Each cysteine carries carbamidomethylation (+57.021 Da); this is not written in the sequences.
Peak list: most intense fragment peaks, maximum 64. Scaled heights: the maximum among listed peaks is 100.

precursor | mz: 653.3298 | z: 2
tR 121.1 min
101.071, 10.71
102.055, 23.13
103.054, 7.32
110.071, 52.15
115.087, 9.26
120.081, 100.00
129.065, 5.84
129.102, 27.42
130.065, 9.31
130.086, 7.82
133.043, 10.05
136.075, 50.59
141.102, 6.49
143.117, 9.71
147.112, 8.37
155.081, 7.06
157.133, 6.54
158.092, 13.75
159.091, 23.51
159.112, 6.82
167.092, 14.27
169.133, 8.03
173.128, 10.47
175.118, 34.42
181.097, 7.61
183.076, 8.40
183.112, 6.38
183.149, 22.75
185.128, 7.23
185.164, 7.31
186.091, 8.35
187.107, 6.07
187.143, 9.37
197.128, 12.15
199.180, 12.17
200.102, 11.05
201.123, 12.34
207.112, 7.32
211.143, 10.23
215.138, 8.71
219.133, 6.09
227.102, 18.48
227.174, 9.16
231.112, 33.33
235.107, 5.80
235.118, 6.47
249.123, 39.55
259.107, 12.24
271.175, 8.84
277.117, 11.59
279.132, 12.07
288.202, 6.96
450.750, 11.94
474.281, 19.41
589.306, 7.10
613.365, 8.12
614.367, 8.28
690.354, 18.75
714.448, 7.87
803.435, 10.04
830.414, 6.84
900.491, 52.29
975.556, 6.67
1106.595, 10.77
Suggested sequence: EFEPLTDWLR 99%
Mods: none | Formula: C61H88N14O18 | Calculated mass: 1304.6401 Da | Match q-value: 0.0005 | Protein match: BMA-ENPL-1, isoform b (bma-enpl-1, A0A1P6C609) | Protein's organism: Brugia malayi | Measured neutral mass: 1304.645 Da
Assignments:
101.071, 10.71 (?)
102.055, 23.13 (a(1))
103.054, 7.32 (?)
110.071, 52.15 (?)
115.087, 9.26 (?)
120.081, 100.00 (imm. F)
129.065, 5.84 (?)
129.102, 27.42 (?)
130.065, 9.31 (?)
130.086, 7.82 (?)
133.043, 10.05 (?)
136.075, 50.59 (?)
141.102, 6.49 (?)
143.117, 9.71 (?)
147.112, 8.37 (?)
155.081, 7.06 (?)
157.133, 6.54 (?)
158.092, 13.75 (y(1)-NH3)
159.091, 23.51 (imm. W)
159.112, 6.82 (?)
167.092, 14.27 (?)
169.133, 8.03 (?)
173.128, 10.47 (?)
175.118, 34.42 (y(1))
181.097, 7.61 (?)
183.076, 8.40 (?)
183.112, 6.38 (?)
183.149, 22.75 (internal PL-CO)
185.128, 7.23 (?)
185.164, 7.31 (?)
186.091, 8.35 (?)
187.107, 6.07 (?)
187.143, 9.37 (internal LT-CO)
197.128, 12.15 (internal LT-H2O)
199.180, 12.17 (?)
200.102, 11.05 (?)
201.123, 12.34 (?)
207.112, 7.32 (?)
211.143, 10.23 (internal PL)
215.138, 8.71 (internal LT)
219.133, 6.09 (?)
227.102, 18.48 (internal EP)
227.174, 9.16 (?)
231.112, 33.33 (?)
235.107, 5.80 (?)
235.118, 6.47 (?)
249.123, 39.55 (a(2))
259.107, 12.24 (b(2)-H2O)
271.175, 8.84 (y(2)-NH3)
277.117, 11.59 (b(2))
279.132, 12.07 (?)
288.202, 6.96 (y(2))
450.750, 11.94 (y(7)^2)
474.281, 19.41 (y(3))
589.306, 7.10 (y(4))
613.365, 8.12 (?)
614.367, 8.28 (?)
690.354, 18.75 (y(5))
714.448, 7.87 (?)
803.435, 10.04 (y(6))
830.414, 6.84 (?)
900.491, 52.29 (y(7))
975.556, 6.67 (?)
1106.595, 10.77 (?)

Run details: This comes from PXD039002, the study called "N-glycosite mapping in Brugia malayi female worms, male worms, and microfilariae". This sample is of Brugia malayi origin. The sample: material: microfilariae; time: microfilariae; treatment: PNGase F deglycosylation in 18O water; extract: total tryptic peptides (no enrichment). The peptides result from digestion with trypsin. How were the spectra acquired? On Q Exactive, using HCD.